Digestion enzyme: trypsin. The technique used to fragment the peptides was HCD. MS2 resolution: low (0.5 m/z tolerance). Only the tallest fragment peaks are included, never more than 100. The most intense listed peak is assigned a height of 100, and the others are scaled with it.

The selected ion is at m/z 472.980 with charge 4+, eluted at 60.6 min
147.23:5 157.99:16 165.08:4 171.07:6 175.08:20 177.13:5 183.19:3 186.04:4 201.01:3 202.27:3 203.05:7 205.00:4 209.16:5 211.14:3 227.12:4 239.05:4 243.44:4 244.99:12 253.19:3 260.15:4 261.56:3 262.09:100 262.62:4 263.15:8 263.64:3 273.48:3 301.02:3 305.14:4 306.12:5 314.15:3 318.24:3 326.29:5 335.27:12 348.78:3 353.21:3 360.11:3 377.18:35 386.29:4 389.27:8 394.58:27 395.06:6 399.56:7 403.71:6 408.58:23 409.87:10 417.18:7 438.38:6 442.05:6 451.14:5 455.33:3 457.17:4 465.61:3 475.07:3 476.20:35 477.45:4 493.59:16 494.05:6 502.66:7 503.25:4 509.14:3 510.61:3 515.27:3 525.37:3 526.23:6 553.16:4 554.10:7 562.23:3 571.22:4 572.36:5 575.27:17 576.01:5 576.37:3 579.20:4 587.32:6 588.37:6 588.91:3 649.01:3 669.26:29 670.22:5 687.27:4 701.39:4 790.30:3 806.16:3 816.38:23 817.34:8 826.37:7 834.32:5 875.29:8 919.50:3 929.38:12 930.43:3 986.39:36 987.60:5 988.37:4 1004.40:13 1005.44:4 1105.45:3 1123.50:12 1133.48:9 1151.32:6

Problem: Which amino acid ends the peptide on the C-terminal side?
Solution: Arginine (R).

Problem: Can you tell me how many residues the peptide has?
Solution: Residue count: 16.

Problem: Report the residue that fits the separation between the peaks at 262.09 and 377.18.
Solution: That is a gap of 115.09, so it matches aspartate (D) (residue mass 115.03).

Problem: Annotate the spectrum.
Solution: y2 at 262.09, b9-H2O at 986.39, y3 at 377.18, y4 at 476.20, b6-H2O at 669.26, b7-H2O at 816.38, y1 at 175.08, y5 at 575.27, y1-NH3 at 157.99, b9 at 1004.40, a10 at 1123.50, y2-NH3 at 244.99, b8-H2O at 929.38, b10-H2O at 1133.48, b7-H2O isotope at 817.34, b9²⁺ at 502.66, b4-H2O at 417.18, b7 at 834.32, b6-H2O isotope at 670.22, b2 at 227.12, b6 at 687.27, b9 isotope at 1005.44, b8-H2O isotope at 930.43, y3-NH3 at 360.11

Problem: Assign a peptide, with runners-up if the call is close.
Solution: EPAHHDFLGFYVVDSR (very high)